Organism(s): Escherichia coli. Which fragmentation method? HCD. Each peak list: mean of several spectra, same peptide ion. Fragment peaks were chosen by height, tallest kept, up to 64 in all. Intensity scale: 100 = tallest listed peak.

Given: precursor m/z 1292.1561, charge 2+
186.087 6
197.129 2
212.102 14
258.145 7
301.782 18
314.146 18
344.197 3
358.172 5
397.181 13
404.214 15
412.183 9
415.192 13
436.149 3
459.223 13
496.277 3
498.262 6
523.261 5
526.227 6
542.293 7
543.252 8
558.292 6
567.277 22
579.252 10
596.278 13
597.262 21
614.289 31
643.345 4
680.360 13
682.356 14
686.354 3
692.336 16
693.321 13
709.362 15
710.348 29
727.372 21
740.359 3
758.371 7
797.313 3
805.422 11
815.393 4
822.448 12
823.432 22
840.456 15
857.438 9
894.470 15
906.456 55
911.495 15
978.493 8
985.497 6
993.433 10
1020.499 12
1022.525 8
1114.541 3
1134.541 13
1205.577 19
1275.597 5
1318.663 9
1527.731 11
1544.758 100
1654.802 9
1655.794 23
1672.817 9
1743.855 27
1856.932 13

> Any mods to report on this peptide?
None to report.

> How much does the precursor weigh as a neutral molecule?
Applying (m/z − 1.00728) × 2 yields 2582.298 Da.

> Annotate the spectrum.
186.087 is b2+ | 212.102 is int NP | 258.145 is y2-H2O+ | 314.146 is b3+ | 358.172 is int QTQ | 397.181 is b4-H2O+ | 404.214 is y3+ | 415.192 is b4+ | 526.227 is b5-NH3+ | 543.252 is b5+ | 567.277 is y4+ | 596.278 is b6-H2O+ | 597.262 is b6-NH3+ | 614.289 is b6+ | 680.360 is y5+ | 709.362 is b7-H2O+ | 710.348 is b7-NH3+ | 727.372 is b7+ | 822.448 is b8-H2O+ | 823.432 is b8-NH3+ | 840.456 is b8+ | 894.470 is b9-NH3+ | 906.456 is y7+ | 911.495 is b9+ | 1020.499 is y8+ | 1022.525 is b10-NH3+ | 1134.541 is y9+ | 1205.577 is y10+ | 1318.663 is y11+ | 1527.731 is y13-NH3+ | 1544.758 is y13+ | 1654.802 is y14-H2O+ | 1655.794 is y14-NH3+ | 1672.817 is y14+ | 1743.855 is y15+ | 1856.932 is y16+

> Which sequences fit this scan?
1) NAQTQALLAQPEIANNPELYQEK (confident)

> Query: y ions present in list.
y3, y4, y5, y7, y8, y9, y10, y11, y13, y14, y15 and y16.

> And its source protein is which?
Protein YdgA (ydgA, P77804), residues 315 to 337.

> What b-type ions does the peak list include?
b2, b3, b4, b5, b6, b7, b8 and b9.

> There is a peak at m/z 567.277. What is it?
m/z 567.277 is y4+: the last 4 residues (YQEK), charge 1+.